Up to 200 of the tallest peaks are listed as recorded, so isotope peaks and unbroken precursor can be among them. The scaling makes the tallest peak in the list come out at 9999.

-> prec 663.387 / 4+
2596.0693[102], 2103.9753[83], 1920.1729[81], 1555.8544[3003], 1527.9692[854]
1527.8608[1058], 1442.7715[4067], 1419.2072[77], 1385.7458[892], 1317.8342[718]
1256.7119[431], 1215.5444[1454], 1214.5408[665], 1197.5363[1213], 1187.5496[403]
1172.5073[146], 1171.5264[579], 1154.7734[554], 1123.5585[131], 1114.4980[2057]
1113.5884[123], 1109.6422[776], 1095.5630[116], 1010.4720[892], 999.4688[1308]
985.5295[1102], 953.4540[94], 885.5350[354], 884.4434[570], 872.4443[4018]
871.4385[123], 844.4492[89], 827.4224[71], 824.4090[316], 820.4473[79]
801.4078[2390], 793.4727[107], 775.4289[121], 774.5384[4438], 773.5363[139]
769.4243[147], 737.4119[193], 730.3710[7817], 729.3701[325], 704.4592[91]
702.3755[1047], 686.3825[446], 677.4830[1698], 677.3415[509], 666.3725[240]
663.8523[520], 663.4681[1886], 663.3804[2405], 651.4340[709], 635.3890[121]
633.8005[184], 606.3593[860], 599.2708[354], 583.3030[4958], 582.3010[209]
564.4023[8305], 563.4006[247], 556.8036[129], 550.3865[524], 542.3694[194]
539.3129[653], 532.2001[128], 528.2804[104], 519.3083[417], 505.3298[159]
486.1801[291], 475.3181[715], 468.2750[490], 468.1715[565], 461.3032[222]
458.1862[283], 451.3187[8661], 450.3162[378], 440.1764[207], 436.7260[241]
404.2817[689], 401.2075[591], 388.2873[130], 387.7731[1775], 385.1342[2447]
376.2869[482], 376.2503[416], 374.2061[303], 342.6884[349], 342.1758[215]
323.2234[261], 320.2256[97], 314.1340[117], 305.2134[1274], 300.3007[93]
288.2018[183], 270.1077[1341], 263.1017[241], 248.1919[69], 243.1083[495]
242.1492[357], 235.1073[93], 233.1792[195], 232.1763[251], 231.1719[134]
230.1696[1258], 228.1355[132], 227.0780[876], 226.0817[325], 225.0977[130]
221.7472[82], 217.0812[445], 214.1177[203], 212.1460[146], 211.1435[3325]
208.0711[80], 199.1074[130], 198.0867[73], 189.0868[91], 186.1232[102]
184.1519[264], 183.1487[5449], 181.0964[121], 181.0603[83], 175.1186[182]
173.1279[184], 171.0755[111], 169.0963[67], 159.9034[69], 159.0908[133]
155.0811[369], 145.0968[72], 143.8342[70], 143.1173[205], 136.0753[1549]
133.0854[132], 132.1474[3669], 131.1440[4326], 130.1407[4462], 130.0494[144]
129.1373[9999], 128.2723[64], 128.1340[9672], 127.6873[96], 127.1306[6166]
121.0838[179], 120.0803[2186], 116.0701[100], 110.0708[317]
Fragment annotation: 451.3187 = y1, 550.3865 = y2, 651.4340 = y3, 885.5350 = y5, 1109.6422 = b5, 1256.7119 = b6, 1385.7458 = b7, 1442.7715 = b8, 1555.8544 = b9, 704.4592 = y4-18, 820.4473 = y12-17^2, 769.4243 = b9-18^2, 1527.8608 = a9, 663.3804 = prec^4, 374.2061 = int. PIY, 120.0803 = imm F, 136.0753 = imm Y, 305.2134 = intact tag, 127.1306 = reporter ion, 128.1340 = reporter ion, 129.1373 = reporter ion, 130.1407 = reporter ion, 131.1440 = reporter ion, 132.1474 = reporter ion, 121.0838 = imm F iso1
What it could be:
1. (tmtpro)-K(tmtpro)AGEDFEGIPIYATVK(tmtpro) (confidence 0.90)
2. (tmtpro)-AK(tmtpro)GEDFEGIPIYATVK(tmtpro) (confidence 0.05)
Two adjacent residues could be the other way round.
PTMs: a TMTpro tag on the N-terminus, a TMTpro tag on K1 and a TMTpro tag on K16
Molecular formula: C104[13C]21H199N21[15N]6O34
Theoretical neutral mass: 2649.5199 Da
Cleavages seen: 9 of 15
Measured neutral mass: 2649.519 Da
Stretches of unproven order: K1-D5, P10-I11, Y12-A13

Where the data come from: enzyme=trypsin. Mass spectrometer: Orbitrap Exploris 480. Where isotope peaks gave a fragment's charge, it was converted to its singly charged m/z.